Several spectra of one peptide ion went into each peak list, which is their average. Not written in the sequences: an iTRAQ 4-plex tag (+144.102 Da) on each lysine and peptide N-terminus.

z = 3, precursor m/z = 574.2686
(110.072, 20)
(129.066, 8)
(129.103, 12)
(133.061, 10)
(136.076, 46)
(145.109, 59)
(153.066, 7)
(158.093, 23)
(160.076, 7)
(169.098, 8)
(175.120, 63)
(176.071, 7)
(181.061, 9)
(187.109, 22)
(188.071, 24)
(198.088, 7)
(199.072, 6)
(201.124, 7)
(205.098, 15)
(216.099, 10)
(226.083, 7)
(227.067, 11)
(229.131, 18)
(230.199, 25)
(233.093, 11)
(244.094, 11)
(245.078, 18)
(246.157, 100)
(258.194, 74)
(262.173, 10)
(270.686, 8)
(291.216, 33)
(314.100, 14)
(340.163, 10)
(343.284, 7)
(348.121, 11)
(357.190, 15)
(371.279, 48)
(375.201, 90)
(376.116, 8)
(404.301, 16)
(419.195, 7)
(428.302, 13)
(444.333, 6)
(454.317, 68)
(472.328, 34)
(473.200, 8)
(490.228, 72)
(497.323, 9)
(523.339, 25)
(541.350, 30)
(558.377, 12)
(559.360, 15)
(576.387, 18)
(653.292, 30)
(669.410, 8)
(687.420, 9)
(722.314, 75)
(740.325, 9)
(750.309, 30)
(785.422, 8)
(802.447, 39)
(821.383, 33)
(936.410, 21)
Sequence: LLTSQDVS[Phospho]YDEAR 99%
Calculated monoisotopic mass: 1719.7838 Da; Intensity explained: 72%; Bonds covered: 11 of 12; Order not fixed by the main ion series: V7-S8
Marked peaks:
mz,ion
136.076,imm(Y)
145.109,intact tag
158.093,y1-17
175.120,y1
198.088,internal-SQ-18
216.099,internal-SQ
227.067,internal-DE-18
229.131,y2-17
230.199,a1
244.094,internal-QD
245.078,internal-DE
246.157,y2
258.194,b1
343.284,a2
357.190,y3-18
371.279,b2
375.201,y3
444.333,a3
454.317,b3-18
472.328,b3
473.200,y4-17
490.228,y4
541.350,b4-18
559.360,b4
653.292,y5
669.410,b5-18
687.420,b5
722.314,y6-98
785.422,b6-17
802.447,b6
821.383,y7-98
936.410,y8-98

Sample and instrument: Biological source: Plasmodium falciparum. The experiment used HCD for fragmentation.